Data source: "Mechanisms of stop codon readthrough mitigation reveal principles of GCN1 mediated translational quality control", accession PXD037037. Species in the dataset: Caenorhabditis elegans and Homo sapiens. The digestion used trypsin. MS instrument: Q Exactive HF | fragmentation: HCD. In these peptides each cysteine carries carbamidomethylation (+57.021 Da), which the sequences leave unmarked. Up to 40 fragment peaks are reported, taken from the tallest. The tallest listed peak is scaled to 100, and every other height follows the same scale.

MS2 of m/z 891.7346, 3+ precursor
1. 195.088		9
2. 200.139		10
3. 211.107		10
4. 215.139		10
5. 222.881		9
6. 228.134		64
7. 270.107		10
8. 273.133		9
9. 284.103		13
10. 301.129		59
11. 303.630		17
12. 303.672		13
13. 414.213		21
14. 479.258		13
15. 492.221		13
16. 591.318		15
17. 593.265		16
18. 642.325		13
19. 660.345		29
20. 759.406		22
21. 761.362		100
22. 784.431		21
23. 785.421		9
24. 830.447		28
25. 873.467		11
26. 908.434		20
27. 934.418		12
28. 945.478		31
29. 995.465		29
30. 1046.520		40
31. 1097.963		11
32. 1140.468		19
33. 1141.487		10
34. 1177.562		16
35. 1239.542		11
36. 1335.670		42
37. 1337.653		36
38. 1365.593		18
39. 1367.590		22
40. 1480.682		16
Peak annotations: y5 (660.35), y6 +V (759.41), y7 +A (830.45), y8 +D (945.48), y9 +T (1046.52), y10 +M (1177.56), y18++ (1097.96), b4 (479.26), b5 +Y (642.33), b7 +YE (934.42), b11 (1365.59), a2 (215.14)
Sequence: ELVHYYEQTSDMMTDAVNENRK
Match probability: 0.90
Mods: none
Chemical formula: C112H173N31O41S2
Calculated mass: 2672.1847 Da
Bonds covered: 10 of 21
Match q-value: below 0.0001
Protein match: Pericentriolar material 1 protein (PCM1, Q15154)
Position in protein: 505-526
Protein's organism: Homo sapiens
Residues whose order the peaks leave open: E1-H4, Y6-E7, Q8-D11, N18-K22